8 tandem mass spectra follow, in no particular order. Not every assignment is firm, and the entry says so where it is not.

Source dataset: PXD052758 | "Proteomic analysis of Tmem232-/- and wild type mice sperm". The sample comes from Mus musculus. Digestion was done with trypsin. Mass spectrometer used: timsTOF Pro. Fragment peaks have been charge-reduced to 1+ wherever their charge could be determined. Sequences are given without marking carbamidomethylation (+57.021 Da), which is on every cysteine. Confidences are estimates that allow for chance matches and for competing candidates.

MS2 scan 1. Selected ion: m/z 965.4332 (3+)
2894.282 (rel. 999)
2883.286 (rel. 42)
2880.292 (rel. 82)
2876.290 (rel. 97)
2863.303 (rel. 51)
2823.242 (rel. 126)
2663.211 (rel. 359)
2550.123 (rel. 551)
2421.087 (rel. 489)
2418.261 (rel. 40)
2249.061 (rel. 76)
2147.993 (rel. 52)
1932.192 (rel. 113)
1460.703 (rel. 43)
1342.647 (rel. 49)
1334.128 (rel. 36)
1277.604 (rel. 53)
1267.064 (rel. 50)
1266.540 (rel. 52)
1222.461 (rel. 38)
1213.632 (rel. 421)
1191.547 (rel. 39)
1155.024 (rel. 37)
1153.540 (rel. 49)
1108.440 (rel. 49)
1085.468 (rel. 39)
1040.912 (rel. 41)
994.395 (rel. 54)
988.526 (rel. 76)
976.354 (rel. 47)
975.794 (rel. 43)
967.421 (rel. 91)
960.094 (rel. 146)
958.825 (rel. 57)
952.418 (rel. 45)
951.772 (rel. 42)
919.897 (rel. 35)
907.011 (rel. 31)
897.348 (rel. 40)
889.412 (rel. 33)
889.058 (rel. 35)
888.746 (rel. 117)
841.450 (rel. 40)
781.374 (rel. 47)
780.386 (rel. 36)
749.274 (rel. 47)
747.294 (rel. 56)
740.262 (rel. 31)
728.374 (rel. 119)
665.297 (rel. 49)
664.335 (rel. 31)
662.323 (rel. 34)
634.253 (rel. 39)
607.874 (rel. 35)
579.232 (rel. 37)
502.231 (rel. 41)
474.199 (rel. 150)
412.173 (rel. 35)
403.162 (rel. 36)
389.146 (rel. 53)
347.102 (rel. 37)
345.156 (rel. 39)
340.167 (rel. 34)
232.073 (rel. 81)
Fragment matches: y6+ = 728.374, y7+ +L = 841.450, y8+ +F = 988.526, y10+ +PQ = 1213.632, y13++ +CGE = 780.386, y18+ = 2147.993, y19+ +T = 2249.061, y20++ +G = 1153.540, y21+ +N(deam) = 2421.087, y22+ +E = 2550.123, y23+ +I = 2663.211, y24+ +C = 2823.242, b2+ +AC = 232.073, b3+ +I = 345.156, b4+ +E = 474.199, b7+ +N(deam)GT = 747.294, b11+ = 1222.461, y22-H2O++ = 1266.540, y22-NH3++ = 1267.064, b9-H2O+ = 976.354, prec+ = 2894.282, int. CGE = 347.102, int. CID = 389.146, int. CIE = 403.162, int. CIDI = 502.231
Peptide matches: {"ACIEN(deam)GTSCIDICGEPQFLELMHAK": "98%"}
Species: Mus musculus | Residues whose order the peaks leave open: S8-D11, C13-E15, P16-Q17, E20-K25

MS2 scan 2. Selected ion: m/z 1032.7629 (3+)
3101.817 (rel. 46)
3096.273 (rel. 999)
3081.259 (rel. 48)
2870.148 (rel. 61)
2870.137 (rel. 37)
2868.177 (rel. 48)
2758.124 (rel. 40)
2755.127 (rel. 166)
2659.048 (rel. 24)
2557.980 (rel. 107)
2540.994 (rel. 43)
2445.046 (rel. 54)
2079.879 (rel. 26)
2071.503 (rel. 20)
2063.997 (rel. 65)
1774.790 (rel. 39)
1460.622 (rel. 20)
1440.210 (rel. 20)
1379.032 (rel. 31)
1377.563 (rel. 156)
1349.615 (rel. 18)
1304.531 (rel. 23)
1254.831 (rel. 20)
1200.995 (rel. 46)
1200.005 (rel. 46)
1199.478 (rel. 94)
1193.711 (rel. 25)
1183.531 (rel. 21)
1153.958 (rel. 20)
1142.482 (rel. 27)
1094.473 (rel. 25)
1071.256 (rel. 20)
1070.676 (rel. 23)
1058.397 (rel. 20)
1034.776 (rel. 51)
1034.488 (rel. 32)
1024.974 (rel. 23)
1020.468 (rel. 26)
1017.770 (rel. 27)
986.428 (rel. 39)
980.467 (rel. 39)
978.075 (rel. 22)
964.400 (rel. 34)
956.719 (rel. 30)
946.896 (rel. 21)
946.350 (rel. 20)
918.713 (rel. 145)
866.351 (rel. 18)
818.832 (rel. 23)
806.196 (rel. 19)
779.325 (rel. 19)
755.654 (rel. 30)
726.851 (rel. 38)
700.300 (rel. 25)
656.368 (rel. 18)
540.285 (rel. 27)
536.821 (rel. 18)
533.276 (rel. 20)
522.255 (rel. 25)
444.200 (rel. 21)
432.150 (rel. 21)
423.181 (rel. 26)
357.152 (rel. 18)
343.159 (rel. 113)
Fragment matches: y4+ = 533.276, y11+ = 1460.622, y20++ = 1199.478, y21+ +C = 2557.980, y23++ +PV = 1377.563, b3+ +NLN(deam) = 343.159, y12-NH3++ = 779.325, y21-NH3+ = 2540.994, b4-NH3+ = 423.181, b5-NH3+ = 522.255, prec+ = 3096.273
Peptide matches: {"NLN(deam)PVCGDDGQTYSNPCMLCHENLMR": "45%", "N(deam)LNPVCGDDGQTYSNPCMLCHENLMR": "15%"}
The site of the modification is ambiguous.

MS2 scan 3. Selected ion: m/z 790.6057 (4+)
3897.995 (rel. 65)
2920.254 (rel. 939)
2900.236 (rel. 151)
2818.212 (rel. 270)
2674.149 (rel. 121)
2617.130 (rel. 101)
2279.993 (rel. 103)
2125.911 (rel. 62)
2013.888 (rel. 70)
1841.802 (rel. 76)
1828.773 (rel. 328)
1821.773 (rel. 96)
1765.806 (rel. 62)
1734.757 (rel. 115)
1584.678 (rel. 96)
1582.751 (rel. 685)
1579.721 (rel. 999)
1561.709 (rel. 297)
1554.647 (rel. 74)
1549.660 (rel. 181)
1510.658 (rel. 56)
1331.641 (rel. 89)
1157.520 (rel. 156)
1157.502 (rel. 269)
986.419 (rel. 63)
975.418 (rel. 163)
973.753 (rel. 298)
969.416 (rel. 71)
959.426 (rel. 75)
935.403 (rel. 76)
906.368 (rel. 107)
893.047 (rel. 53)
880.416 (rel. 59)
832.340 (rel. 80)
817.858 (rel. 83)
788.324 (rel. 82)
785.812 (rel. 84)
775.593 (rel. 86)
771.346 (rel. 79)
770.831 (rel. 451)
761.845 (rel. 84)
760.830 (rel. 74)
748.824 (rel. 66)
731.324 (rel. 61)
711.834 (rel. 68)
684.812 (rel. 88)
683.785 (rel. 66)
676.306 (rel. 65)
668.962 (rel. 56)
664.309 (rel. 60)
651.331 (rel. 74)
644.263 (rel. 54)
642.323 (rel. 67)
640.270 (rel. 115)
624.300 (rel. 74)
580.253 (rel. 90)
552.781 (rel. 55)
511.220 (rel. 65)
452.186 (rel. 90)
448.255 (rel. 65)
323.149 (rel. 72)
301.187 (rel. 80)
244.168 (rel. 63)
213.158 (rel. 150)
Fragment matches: y2+ +PK = 244.168, y3+ +G = 301.187, y4+ +F = 448.255, y10+ = 1157.520, y15+ = 1828.773, y17+ +GK = 2013.888, y19+ +HE = 2279.993, y22+ +HAE = 2617.130, y23+ +G = 2674.149, y25+ +SG = 2818.212, y26+++ +T = 973.753, b9+ = 880.416, b13+ = 1331.641, y15-NH3++ = 906.368, y18-NH3+ = 2125.911, b16-NH3+ = 1734.757, a2+ = 213.158, int. GGHA = 323.149
Peptide matches: {"(+26)-TLTSGGHAEHEGKPYCNHPCYSAMFGPK": "25%"}

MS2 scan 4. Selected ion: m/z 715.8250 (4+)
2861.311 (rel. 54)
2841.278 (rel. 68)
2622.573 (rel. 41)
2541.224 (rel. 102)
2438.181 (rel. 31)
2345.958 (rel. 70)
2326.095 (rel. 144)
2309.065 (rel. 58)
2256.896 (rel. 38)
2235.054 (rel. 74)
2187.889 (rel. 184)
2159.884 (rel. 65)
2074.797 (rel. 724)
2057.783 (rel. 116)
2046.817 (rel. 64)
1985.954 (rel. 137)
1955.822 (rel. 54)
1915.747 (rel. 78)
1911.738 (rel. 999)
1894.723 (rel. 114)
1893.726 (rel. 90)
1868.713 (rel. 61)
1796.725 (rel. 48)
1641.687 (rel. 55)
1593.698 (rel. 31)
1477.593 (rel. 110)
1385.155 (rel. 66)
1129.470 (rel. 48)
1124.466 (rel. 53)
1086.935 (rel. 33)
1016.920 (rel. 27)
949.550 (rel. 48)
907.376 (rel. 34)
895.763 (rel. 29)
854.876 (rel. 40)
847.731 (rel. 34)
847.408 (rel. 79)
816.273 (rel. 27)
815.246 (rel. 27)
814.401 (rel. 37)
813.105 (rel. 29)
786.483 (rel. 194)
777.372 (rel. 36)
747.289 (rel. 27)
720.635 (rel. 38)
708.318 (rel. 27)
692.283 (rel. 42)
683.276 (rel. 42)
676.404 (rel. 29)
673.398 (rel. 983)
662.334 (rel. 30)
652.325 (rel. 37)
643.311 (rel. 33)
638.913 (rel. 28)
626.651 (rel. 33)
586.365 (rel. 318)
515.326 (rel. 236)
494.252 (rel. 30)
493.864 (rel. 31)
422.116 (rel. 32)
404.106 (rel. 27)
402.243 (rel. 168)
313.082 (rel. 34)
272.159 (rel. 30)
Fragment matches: y3+ +LNR = 402.243, y4+ +I = 515.326, y5+ +A = 586.365, y6+ +S = 673.398, y7+ +L = 786.483, y8+ +Y = 949.550, y16+++ = 662.334, y19+ +PED = 2326.095, y21+++ +TL = 847.408, b3+ +CCT = 422.116, b14+ = 1796.725, b15+ +D = 1911.738, b16+ +Y = 2074.797, b17+ +L = 2187.889, b19+ +SA = 2345.958, y19-NH3+ = 2309.065, b3-H2O+ = 404.106, b15-H2O+ = 1893.726, b15-NH3+ = 1894.723, b16-NH3+ = 2057.783, b18-H2O+ = 2256.896, b18-NH3++ = 1129.470, a17+ = 2159.884, int. LSA = 272.159
Peptide matches: {"CCTLPEDQRLPCVEDYLSAILNR with a calcium ion in place of two protons (+37.947 Da) (unlocalised)": "90%"}
Species: Mus musculus

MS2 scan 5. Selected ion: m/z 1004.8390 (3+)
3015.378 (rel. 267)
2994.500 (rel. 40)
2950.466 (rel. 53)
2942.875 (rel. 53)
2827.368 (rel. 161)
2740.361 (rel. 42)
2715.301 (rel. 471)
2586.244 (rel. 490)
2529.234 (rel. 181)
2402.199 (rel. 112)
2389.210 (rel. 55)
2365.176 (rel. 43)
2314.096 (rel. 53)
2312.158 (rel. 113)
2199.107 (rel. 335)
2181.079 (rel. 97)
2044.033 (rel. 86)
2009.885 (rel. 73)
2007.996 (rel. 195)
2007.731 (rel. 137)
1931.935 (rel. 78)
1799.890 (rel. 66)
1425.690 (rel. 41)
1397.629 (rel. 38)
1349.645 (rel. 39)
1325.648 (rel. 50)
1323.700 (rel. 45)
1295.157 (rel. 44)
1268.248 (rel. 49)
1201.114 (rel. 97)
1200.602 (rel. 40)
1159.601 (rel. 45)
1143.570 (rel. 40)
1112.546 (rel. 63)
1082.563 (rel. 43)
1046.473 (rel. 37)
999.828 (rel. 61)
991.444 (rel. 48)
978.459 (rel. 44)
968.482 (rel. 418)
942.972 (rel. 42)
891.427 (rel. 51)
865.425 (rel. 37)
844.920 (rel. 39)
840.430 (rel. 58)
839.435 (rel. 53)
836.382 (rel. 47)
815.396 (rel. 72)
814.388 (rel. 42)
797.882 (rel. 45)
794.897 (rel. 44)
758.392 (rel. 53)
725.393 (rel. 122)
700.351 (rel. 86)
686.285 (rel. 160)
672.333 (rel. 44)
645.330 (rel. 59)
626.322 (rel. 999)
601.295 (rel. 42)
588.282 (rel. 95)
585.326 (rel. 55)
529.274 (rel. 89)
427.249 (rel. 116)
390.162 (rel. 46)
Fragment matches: y4+ = 529.274, y5+ +P = 626.322, y6+ +V = 725.393, y7+ +N = 839.435, y8+ +E = 968.482, y12+ = 1425.690, y18+ = 2199.107, y20++ +SN = 1200.602, y21+ +E = 2529.234, y22+ +G = 2586.244, y23+ +E = 2715.301, b4+ = 427.249, b7+ +GES = 700.351, b8+ +N = 814.388, b17+ = 1931.935, y13-NH3++ = 797.882, y18-H2O+ = 2181.079, y23-NH3++ = 1349.645, b16-H2O+ = 1799.890, y20++ iso1 = 1201.114
Peptide matches: {"ALLEGESNPEILIWTENIENVPQEPR and a sodium ion in place of a proton (+21.982 Da), position not fixed by the fragments": "90%"}
Species: Mus musculus

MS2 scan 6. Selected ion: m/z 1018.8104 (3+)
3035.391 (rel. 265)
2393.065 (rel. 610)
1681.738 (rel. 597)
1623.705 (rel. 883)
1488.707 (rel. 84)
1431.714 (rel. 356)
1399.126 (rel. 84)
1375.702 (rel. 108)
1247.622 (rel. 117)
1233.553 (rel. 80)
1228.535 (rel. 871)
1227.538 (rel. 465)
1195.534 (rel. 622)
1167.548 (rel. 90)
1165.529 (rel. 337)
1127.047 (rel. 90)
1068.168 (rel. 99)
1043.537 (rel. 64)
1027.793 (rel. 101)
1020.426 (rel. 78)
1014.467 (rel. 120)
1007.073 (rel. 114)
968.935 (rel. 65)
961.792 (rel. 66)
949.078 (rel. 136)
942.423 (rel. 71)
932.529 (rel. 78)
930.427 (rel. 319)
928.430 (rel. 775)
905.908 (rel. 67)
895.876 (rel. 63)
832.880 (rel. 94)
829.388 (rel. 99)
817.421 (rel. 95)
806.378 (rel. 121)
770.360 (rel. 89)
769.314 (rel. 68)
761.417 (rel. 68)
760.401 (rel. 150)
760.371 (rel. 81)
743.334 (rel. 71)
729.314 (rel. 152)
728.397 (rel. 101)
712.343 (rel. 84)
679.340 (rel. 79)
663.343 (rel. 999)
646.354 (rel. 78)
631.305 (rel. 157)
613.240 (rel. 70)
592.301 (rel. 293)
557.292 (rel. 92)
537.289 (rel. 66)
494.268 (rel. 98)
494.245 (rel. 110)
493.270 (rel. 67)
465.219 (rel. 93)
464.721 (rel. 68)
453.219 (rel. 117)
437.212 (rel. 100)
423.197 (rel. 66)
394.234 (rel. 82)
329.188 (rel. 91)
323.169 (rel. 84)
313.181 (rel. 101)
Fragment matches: y3+ +GPR = 329.188, y5+ +PM = 557.292, y10+ = 928.430, y10++ = 464.721, y13+ +P(ox)GE = 1227.538, y17+ = 1623.705, b7+ = 592.301, b8+ +A = 663.343, b9+ +P = 760.401, b10+ +G = 817.421, b16+ = 1431.714, y19-H2O++ = 895.876, b4-H2O+ = 323.169, int. PGPQG = 437.212
Peptide matches: {"GLP(ox)GPPGAPGPQGFQGPP(ox)GEP(ox)GEP(ox)GGSGPMGPR": "35%"}

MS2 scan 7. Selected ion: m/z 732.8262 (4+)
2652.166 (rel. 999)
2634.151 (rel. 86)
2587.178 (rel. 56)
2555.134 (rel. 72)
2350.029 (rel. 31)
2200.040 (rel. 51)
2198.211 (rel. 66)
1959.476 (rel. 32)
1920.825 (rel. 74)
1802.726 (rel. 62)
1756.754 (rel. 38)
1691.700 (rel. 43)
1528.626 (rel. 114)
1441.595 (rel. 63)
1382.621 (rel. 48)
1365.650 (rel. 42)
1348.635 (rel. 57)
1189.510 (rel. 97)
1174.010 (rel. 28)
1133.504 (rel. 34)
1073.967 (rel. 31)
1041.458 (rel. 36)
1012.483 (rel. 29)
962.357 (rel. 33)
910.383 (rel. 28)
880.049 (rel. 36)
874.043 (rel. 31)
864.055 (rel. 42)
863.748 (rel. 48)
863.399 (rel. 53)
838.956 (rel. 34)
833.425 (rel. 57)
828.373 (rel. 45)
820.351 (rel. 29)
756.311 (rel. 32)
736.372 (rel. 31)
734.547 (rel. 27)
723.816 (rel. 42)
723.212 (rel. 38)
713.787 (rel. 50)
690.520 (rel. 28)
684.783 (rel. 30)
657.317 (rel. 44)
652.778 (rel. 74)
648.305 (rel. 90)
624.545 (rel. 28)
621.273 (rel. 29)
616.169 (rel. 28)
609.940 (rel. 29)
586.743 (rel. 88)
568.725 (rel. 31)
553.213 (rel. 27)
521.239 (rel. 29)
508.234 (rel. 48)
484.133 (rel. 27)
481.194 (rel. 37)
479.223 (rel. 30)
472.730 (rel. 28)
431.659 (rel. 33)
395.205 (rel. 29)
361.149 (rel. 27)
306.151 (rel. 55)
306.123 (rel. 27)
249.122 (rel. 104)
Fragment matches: y5+ = 657.317, y9+ = 1189.510, y10++ +N(deam) = 652.778, y11+ +H = 1441.595, y11+++ = 481.194, y12+ +S = 1528.626, y13+ +Y = 1691.700, y14++ +Q = 910.383, y22+ = 2555.134, y23+ +P = 2652.166, y9-NH3++ = 586.743, y12-NH3++ = 756.311, y14-NH3+ = 1802.726, y19-NH3++ = 1133.504, y23-H2O+ = 2634.151, y24-NH3++ = 1382.621, a2+ = 249.122
Peptide matches: {"FEPGQSHAGVVQYSHN(deam)QM(ox)QEHVDMR": "80%"}

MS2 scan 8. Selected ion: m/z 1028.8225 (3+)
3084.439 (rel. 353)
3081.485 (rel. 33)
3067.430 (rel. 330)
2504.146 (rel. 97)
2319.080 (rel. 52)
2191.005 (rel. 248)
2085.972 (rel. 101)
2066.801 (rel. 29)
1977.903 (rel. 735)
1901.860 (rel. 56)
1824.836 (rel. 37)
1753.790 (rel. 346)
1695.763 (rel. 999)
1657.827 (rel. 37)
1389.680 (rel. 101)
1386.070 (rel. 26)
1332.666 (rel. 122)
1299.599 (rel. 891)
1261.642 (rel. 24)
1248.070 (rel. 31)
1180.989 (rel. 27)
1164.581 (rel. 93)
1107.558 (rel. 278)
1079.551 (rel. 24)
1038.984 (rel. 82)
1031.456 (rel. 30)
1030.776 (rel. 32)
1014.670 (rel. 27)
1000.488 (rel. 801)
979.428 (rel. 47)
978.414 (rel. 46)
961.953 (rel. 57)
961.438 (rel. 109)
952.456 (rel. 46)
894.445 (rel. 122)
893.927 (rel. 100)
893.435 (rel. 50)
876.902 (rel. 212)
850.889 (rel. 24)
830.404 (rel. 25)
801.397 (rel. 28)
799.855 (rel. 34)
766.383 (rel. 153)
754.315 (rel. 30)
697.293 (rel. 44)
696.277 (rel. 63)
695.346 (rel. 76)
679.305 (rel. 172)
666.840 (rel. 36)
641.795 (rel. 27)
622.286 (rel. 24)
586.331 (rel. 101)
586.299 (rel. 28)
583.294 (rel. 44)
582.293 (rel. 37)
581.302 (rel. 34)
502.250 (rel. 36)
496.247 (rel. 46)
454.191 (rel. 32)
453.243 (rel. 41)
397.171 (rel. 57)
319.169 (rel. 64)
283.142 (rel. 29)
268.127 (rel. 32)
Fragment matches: y3+ +GSR = 319.169, y6+ +GPI = 586.331, y8+ +PM(ox) = 830.404, y10+ +P(ox)G = 1000.488, y13+ +P(ox)GE = 1299.599, y16++ +P(ox)GE = 799.855, y17+ +P = 1695.763, y18++ +G = 876.902, y21+ +GPA = 1977.903, y22++ +V = 1038.984, y24+ +GG = 2191.005, y25+ +Q = 2319.080, y27+ +GQ = 2504.146, b3+ +GPQ = 283.142, b5+ +GL = 453.243, b6+ +Q = 581.302, b8+ +GQ = 766.383, b9+ +Q = 894.445, b12+ +GGV = 1107.558, b13+ +G = 1164.581, b14+ +P = 1261.642, b15+ +A = 1332.666, b16+ +G = 1389.680, y13-NH3++ = 641.795, prec+ = 3084.439, int. GPP(ox) = 268.127, int. PP(ox)GE = 397.171
Peptide matches: {"GPQGLQGQQGGVGPAGPP(ox)GEP(ox)GEP(ox)GPM(ox)GPIGSR": "60%", "GPQGLQGQQGGVGPAGPP(ox)GEP(ox)GEP(ox)GP(ox)MGPIGSR": "10%"}
The site of the modification is ambiguous.